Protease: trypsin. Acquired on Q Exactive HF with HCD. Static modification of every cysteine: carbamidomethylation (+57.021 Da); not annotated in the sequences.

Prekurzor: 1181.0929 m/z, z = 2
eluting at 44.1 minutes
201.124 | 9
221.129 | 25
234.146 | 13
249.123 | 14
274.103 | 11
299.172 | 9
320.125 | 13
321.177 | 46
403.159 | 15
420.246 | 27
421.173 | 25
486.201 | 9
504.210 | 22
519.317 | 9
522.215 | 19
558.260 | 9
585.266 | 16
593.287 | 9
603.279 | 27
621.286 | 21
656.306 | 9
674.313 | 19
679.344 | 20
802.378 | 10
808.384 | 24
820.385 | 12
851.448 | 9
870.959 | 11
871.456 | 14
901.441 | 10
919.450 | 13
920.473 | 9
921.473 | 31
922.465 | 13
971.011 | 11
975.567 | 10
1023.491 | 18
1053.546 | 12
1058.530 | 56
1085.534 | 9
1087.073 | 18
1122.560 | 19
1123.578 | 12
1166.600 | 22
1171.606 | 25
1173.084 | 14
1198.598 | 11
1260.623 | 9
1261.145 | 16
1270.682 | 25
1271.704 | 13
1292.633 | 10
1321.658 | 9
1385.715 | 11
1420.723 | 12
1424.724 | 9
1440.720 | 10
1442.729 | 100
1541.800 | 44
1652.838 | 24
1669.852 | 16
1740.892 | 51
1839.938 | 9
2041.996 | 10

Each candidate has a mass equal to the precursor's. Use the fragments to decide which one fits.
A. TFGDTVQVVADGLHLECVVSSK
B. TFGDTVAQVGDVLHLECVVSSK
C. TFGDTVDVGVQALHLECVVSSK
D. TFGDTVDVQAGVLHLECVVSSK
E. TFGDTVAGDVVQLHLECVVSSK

Option B.

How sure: secure, 99%
Peak identities: int TV (201.124), a2+ (221.129), y2+ (234.146), b2+ (249.123), int GDT (274.103), int VAQ (299.172), int FGD (320.125), y3+ (321.177), b4-H2O+ (403.159), y4+ (420.246), b4+ (421.173), b5-H2O+ (504.210), y5+ (519.317), b5+ (522.215), b6-H2O+ (603.279), b6+ (621.286), b7-H2O+ (674.313), y6+ (679.344), b8-H2O+ (802.378), y7+ (808.384), b8+ (820.385), y16++ (870.959), y16++ isotope (871.456), b9-H2O+ (901.441), b9+ (919.450), y17++ (920.473), y8+ (921.473), y18++ (971.011), y9+ (1058.530), y10+ (1171.606), y11+ (1270.682), y12+ (1385.715), y13-H2O+ (1424.724), b14+ (1440.720), y13+ (1442.729), y14+ (1541.800), y15-NH3+ (1652.838), y15+ (1669.852), y16+ (1740.892), y17+ (1839.938)